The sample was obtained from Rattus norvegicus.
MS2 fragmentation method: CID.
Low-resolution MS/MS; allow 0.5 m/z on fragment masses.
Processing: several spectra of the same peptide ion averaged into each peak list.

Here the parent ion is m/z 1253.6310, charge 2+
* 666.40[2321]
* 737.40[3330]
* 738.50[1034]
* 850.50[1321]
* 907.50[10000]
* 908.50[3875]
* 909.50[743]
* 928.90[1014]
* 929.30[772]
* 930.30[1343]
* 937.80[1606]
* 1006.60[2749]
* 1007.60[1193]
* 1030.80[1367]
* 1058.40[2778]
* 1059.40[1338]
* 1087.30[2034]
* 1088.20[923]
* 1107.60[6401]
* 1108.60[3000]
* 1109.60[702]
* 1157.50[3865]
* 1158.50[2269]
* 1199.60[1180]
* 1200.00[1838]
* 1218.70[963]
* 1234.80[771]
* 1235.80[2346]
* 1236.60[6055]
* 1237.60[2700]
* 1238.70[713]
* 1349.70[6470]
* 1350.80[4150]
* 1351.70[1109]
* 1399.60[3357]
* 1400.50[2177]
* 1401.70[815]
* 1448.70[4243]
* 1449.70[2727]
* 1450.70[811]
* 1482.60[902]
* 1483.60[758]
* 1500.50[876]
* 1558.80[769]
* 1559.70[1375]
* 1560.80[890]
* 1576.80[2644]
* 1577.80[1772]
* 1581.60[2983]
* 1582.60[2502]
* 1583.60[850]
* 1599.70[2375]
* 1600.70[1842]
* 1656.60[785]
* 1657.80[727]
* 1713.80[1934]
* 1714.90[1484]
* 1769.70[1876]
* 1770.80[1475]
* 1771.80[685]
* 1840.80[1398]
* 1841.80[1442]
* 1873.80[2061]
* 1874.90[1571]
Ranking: {"FWLADC(+57.02)HQVLETVGLASQLYR": "almost certain, 99%"}
Mods: carbamidomethylation on C6
Molecular formula: C114H172N30O32S
Calculated monoisotopic mass: 2505.2475 Da
Explained intensity: 78%
Backbone bonds with an ion: 13 of 20
Source protein: Ankyrin-3 (Ank3, O70511)
Organism: Rattus norvegicus
Order not shown by the fragments: F1-W2, L3-D5, S17-R21
Ions assigned: y5 = 666.40; y6 = 737.40; y6 13C = 738.50; y7 = 850.50; y8 = 907.50; y8 13C = 908.50; b7 = 930.30; y9 = 1006.60; y9 13C = 1007.60; b8 = 1058.40; b8 13C = 1059.40; y19^2 = 1087.30; y10 = 1107.60; y10 13C = 1108.60; b9 = 1157.50; b9 13C = 1158.50; y11 = 1236.60; y11 13C = 1237.60; y12 = 1349.70; y12 13C = 1350.80; b11 = 1399.60; b11 13C = 1400.50; y13 = 1448.70; y13 13C = 1449.70; b12-H2O = 1482.60; y14-H2O = 1558.80; y14 = 1576.80; y14 13C = 1577.80; b13 = 1599.70; b13 13C = 1600.70; b14 = 1656.60; y15 = 1713.80; y15 13C = 1714.90; b15 = 1769.70; b15 13C = 1770.80; b16 = 1840.80; b16 13C = 1841.80; y16 = 1873.80; y16 13C = 1874.90